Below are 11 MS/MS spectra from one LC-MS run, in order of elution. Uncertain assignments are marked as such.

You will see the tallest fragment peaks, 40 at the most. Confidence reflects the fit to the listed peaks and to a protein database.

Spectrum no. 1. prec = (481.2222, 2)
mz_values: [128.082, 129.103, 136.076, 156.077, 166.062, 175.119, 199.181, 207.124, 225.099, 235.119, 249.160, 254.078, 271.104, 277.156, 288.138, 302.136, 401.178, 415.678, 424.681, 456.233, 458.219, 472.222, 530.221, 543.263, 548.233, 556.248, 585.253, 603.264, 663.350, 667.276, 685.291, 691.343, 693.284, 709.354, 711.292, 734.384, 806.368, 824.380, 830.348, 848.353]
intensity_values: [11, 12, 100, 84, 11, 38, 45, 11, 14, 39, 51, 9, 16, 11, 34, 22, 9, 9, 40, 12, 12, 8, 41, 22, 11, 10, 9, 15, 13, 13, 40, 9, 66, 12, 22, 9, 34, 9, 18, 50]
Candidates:
1. LYEREDH (confidence 0.98)
Modifications: none; Termini: one end was not made by the enzyme
Interpreted peaks:
136.076,Y immonium
156.077,y1
249.160,a2
848.353,y6
530.221,int ERED
685.291,y5
424.681,y6++
806.368,b6
830.348,y6-H2O
271.104,y2
663.350,a5
667.276,y5-H2O
277.156,b2
556.248,y4
401.178,int RED
691.343,b5
415.678,y6-H2O++
472.222,precursor-H2O++

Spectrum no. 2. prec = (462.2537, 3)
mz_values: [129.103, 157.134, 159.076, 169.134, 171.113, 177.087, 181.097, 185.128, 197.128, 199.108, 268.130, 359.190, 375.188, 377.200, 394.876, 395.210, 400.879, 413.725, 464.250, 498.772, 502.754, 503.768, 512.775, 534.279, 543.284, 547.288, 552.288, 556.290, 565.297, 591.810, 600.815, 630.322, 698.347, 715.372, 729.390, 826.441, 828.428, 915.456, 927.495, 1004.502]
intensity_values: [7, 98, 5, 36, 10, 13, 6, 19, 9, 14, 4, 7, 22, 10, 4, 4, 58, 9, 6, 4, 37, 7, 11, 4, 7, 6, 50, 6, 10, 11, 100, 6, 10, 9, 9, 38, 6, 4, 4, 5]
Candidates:
1. AIPVSREEKPTSA (confidence 0.90)
Modifications: none; Termini: one end was not made by the enzyme
Interpreted peaks:
600.815,y11++
157.134,a2
400.879,y11+++
552.288,y10++
502.754,y9++
169.134,int PV-CO
375.188,y4
185.128,b2
199.108,int PT
177.087,y2
591.810,y11-H2O++
698.347,int PVSREE
171.113,int PT-CO
197.128,int PV
543.284,y10-H2O++
181.097,int PT-H2O
1004.502,y9
159.076,y2-H2O

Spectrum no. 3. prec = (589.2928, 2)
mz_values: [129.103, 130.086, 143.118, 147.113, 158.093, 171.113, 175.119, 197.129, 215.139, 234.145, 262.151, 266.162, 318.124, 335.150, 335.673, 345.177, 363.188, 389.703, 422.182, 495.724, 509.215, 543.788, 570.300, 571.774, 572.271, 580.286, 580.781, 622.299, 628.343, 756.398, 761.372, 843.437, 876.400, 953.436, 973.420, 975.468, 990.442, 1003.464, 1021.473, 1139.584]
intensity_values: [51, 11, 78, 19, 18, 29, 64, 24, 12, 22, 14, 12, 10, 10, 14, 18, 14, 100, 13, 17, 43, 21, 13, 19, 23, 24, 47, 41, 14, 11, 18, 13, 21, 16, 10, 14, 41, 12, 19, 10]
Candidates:
1. GLNDRLSSC[+57.0215]R (confidence 0.99)
Modifications: carbamidomethylation on C9; Termini: one end was not made by the enzyme
Interpreted peaks:
389.703,y6++
143.118,a2
175.119,y1
580.781,precursor-NH3++
509.215,y4
622.299,y5
990.442,y8-NH3
171.113,b2
580.286,precursor-H2O++
876.400,y7-NH3
158.093,y1-NH3
761.372,y6-NH3
495.724,y8-NH3++
975.468,a9
422.182,y3
843.437,b8
1003.464,b9
756.398,b7
318.124,y2-NH3
335.150,y2

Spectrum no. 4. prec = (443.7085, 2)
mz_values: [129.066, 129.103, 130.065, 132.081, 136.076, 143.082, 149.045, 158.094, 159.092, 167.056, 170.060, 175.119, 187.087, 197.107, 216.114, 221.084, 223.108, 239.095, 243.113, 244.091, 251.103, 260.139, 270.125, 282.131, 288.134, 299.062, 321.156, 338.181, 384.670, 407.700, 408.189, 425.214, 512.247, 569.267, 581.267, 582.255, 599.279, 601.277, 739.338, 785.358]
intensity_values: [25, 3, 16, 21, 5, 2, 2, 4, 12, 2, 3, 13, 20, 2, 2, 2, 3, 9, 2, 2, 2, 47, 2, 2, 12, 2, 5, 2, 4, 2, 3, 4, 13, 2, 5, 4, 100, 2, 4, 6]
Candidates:
1. TWSSSYR (confidence 0.99)
Modifications: none; Termini: one end was not made by the enzyme
Interpreted peaks:
599.279,y5
260.139,a2
175.119,y1
512.247,y4
288.134,b2
159.092,W immonium
785.358,y6
581.267,y5-H2O
321.156,y2-NH3
136.076,Y immonium
425.214,y3
384.670,y6-NH3++
582.255,y5-NH3
158.094,y1-NH3
408.189,y3-NH3
223.108,int SY-CO
338.181,y2
251.103,int SY
270.125,b2-H2O

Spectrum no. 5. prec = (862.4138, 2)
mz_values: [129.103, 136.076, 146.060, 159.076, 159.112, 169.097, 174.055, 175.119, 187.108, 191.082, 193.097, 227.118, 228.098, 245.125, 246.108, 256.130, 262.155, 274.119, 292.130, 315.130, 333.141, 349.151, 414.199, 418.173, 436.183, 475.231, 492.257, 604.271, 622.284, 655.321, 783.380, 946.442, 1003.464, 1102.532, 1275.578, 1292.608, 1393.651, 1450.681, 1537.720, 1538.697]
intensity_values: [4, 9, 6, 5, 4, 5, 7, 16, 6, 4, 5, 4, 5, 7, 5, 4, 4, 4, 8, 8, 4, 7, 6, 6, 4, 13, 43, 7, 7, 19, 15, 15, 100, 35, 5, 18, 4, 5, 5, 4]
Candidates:
1. VSSGTW[+3.9949]VGYQYPGYR (confidence 0.90)
Modifications: oxidation to kynurenine on W6
Interpreted peaks:
1003.464,y8
492.257,y4
1102.532,y9
655.321,y5
1292.608,y10
175.119,y1
946.442,y7
783.380,y6
475.231,y4-NH3
136.076,Y immonium
292.130,int TW[+3.9949]
604.271,b6-H2O
349.151,int GTW[+3.9949]
622.284,b6
187.108,b2
414.199,b5-H2O
228.098,int SGT-H2O
1537.720,y13
1275.578,y10-NH3
1450.681,y12
169.097,b2-H2O
159.076,int GT
246.108,int SGT
436.183,int SGTW[+3.9949]
333.141,int SSGT
1393.651,y11
274.119,int TW[+3.9949]-H2O
159.112,a2
256.130,b3-H2O

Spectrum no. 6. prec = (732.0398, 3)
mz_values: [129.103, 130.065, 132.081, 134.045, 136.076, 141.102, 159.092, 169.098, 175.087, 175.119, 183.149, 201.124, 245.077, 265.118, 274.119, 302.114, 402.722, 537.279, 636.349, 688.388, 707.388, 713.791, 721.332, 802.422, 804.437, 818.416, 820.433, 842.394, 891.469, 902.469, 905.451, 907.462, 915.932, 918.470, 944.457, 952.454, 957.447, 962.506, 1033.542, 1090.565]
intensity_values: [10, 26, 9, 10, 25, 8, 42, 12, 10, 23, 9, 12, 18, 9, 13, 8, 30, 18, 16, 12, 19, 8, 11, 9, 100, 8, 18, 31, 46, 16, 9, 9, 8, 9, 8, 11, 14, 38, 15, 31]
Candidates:
1. EYRKP[+15.9949]IDWGAASPAVQSFR (confidence 0.40)
2. EYRKPIDW[+15.9949]GAASPAVQSFR (confidence 0.25)
Interpreted peaks (first sequence):
804.437,y7
891.469,y8
159.092,W immonium
962.506,y9
1090.565,y11
402.722,y7++
136.076,Y immonium
175.119,y1
707.388,y6
537.279,y4
636.349,y5
1033.542,y10
274.119,int DW-CO
169.098,int PA
265.118,a2
918.470,b7
141.102,int PA-CO
302.114,int DW

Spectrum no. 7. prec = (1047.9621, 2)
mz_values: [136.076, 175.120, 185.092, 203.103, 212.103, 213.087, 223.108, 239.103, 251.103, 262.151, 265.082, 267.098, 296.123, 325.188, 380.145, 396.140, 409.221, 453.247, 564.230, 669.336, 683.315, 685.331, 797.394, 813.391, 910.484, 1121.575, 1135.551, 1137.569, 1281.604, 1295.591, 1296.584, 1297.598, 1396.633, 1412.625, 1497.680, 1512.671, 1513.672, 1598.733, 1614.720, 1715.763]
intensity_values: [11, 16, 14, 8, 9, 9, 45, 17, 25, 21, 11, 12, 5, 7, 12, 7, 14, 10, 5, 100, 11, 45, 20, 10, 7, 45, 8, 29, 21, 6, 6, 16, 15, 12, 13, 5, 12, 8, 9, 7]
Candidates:
1. SYETTTDC[+57.0215]P[+15.9949]NLQPYFSR (confidence 0.55)
Interpreted peaks:
669.336,y5
223.108,a2
1137.569,y9
251.103,b2
262.151,y2
797.394,y6
1297.598,y10
175.120,y1
185.092,int TT-H2O
409.221,y3
380.145,b3
1513.672,y12
1412.625,y11
136.076,Y immonium
453.247,int NLQP
1614.720,y13
203.103,int TT
910.484,y7
1715.763,y14
564.230,b5-H2O

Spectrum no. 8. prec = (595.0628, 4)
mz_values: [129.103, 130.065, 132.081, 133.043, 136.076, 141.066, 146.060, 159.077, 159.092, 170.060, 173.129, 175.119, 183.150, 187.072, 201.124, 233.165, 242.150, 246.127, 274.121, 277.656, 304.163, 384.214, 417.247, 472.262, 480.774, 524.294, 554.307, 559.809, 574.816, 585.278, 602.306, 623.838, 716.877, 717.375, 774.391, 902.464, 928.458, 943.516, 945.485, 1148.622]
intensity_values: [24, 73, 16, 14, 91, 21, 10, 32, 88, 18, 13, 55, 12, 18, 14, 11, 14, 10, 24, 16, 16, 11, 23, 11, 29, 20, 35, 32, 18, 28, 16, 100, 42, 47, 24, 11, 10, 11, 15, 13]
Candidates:
1. EYRK[+43.0058]PIDWGAASPAVQSFRR (confidence 0.35)
Interpreted peaks:
623.838,y12++
136.076,Y immonium
159.092,W immonium
175.119,y1
717.375,b5
716.877,y13++
159.077,int AS
559.809,y10++
480.774,y8++
774.391,y14++
141.066,int AS-H2O
524.294,y9++
602.306,b4-H2O
945.485,b7
472.262,y8-NH3++
943.516,y8-NH3
928.458,b7-NH3

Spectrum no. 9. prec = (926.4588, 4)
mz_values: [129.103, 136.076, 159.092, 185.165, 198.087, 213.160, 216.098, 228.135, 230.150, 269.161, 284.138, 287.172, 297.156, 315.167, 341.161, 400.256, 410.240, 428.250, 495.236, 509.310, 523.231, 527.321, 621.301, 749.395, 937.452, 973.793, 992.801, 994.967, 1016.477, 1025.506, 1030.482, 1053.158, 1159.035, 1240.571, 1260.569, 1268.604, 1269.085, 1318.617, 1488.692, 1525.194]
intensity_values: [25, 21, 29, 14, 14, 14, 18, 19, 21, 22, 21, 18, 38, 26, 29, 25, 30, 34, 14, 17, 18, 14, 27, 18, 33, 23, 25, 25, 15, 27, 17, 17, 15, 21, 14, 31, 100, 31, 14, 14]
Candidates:
1. AGSVLVQAGPWVGYEQAN[+0.9840]C[+57.0215]KGEQFVFEKGEYPR selected as M+1 (confidence 0.90)
Modifications: deamidation on N18 and carbamidomethylation on C19
Interpreted peaks:
1269.085,y21++
297.156,b4-H2O
428.250,b5
937.452,y15++
1318.617,y22++
410.240,b5-H2O
341.161,int GPW
159.092,W immonium
621.301,y5
1025.506,y8
315.167,b4
400.256,a5
992.801,y25+++
994.967,y16++
973.793,y24+++
284.138,int PW
136.076,Y immonium
1240.571,y20++
228.135,int VQ
749.395,y6
287.172,a4
216.098,b3
509.310,b6-H2O
1030.482,y17++
1159.035,y19++
1016.477,y26+++
1260.569,y21-NH3++
185.165,int VL-CO
527.321,b6
213.160,int VL
198.087,b3-H2O
1488.692,y25++

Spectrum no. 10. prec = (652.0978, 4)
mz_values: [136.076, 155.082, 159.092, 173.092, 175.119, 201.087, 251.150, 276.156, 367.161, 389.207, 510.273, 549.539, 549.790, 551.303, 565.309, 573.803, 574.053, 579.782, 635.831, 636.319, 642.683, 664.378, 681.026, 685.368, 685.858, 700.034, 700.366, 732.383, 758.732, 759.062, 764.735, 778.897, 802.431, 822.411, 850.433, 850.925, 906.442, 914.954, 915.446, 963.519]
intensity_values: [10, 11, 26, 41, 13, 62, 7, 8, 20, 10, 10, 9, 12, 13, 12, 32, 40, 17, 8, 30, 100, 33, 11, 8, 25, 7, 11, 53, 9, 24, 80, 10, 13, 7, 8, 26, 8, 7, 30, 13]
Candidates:
1. IHSLNVLEGSWVLYELSNYRGR (confidence 0.90)
Modifications: none; Termini: one end was not made by the enzyme
Interpreted peaks:
664.378,b6
159.092,W immonium
963.519,b9
175.119,y1
551.303,y4
565.309,b5
681.026,y17+++
136.076,Y immonium
276.156,y4++
906.442,y15-NH3++
635.831,y10++
685.368,y11++
850.433,y14++
251.150,b2
914.954,y15++

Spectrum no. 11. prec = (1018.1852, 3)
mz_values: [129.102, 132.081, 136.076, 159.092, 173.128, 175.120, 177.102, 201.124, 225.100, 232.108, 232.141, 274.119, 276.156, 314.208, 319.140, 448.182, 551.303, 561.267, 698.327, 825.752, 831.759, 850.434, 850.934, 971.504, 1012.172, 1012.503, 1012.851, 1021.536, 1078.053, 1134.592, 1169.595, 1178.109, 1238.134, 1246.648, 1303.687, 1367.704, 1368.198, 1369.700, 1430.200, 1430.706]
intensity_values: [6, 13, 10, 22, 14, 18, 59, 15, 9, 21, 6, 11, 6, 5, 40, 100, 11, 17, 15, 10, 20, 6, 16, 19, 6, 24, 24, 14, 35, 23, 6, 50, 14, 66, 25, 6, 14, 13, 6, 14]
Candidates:
1. [+57.0215]-FNEIHSLNVLEGSWVLYELSNYRGR (confidence 0.75)
Interpreted peaks:
448.182,b3
1246.648,y21++
177.102,a1
1178.109,y20++
319.140,b2
1078.053,y18++
1134.592,y19++
159.092,W immonium
971.504,y16++
175.120,y1
561.267,b4
698.327,b5
201.124,int SL
1368.198,y23++ isotope
173.128,int SL-CO
1430.706,b24-H2O++
1238.134,y21-NH3++
274.119,int SW
551.303,y4
136.076,Y immonium
225.100,int HS
276.156,y4++
850.434,y14++
1169.595,y20-NH3++
1012.172,precursor-H2O+++
1367.704,y23++
232.141,y2

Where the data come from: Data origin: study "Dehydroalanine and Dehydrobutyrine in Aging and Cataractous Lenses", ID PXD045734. The sample was obtained from Homo sapiens. Recorded for this sample: material: lens fiber cells; extract: urea-insoluble fraction; lens region: outer nucleus. Enzyme: trypsin. Acquired on Q Exactive with HCD.